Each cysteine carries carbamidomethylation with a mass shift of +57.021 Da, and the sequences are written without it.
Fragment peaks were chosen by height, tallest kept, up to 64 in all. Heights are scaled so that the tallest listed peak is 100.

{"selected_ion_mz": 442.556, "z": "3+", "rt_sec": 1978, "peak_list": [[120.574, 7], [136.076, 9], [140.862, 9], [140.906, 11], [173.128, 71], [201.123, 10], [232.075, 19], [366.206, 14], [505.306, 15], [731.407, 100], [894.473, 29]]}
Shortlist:
- TVACYPEKTTR: highly likely, 90%
Modified residues: only the fixed ones
Intensity explained: 91%
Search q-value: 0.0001
Protein match: Sestrin-2 (SESN2, P58004)
Organism: Homo sapiens
Peak labels:
505.306 y4
731.407 y6
366.206 y6++
894.473 y7
201.123 b2
173.128 a2
232.075 int AC
136.076 immonium Y

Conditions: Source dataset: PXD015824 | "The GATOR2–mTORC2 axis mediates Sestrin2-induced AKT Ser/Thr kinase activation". Source species: Homo sapiens. Conditions of this sample: strain: HepG2; material: cell lysate; extract: anti-Flag pull-down; time: 24 h after adenovirus. Enzyme used for proteolysis: trypsin. Spectra were recorded on Orbitrap Fusion using HCD fragmentation.